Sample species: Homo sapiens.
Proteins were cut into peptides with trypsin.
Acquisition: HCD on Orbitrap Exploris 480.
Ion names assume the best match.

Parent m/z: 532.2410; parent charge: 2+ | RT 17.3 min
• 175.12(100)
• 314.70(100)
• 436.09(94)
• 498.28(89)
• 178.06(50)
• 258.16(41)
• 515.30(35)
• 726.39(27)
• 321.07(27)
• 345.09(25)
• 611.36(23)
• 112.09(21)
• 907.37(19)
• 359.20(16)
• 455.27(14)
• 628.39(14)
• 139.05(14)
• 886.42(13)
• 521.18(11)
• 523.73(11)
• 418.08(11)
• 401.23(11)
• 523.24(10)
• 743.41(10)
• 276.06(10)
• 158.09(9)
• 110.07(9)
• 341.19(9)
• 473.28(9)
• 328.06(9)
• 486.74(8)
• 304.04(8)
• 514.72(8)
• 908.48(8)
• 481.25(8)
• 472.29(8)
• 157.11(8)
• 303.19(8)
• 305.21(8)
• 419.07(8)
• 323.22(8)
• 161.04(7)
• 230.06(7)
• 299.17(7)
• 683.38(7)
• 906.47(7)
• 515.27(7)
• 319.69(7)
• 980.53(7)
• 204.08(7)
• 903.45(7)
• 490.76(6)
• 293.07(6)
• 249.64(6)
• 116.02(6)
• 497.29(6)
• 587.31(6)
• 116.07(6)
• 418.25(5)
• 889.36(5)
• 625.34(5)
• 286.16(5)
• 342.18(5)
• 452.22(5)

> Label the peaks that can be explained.
mz,ion
175.12,y1+
418.25,y3+
515.30,y4+
258.16,y4++
628.39,y5+
314.70,y5++
743.41,y6+
903.45,y7+
452.22,y7++
321.07,b2+
436.09,b3+
889.36,b7+
157.11,y1-H2O+
158.09,y1-NH3+
401.23,y3-NH3+
497.29,y4-H2O+
498.28,y4-NH3+
249.64,y4-NH3++
611.36,y5-NH3+
726.39,y6-NH3+
886.42,y7-NH3+
418.08,b3-H2O+
293.07,a2+
523.24,prec-H2O++
523.73,prec-NH3++
276.06,internal-C(cam)D
341.19,internal-PSR
112.09,immonium R-NH3

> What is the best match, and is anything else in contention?
C(cam)C(cam)DIPSRR
Estimated confidence: 0.99

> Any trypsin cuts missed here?
1, located after R7.

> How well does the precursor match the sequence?
The theoretical m/z is 532.2422, which gives an error of -2.3 ppm.

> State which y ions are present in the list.
y1, y3, y4, y5, y6 and y7.

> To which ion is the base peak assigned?
At m/z 175.12: y1+, corresponding to the last residue (R), charge 1+.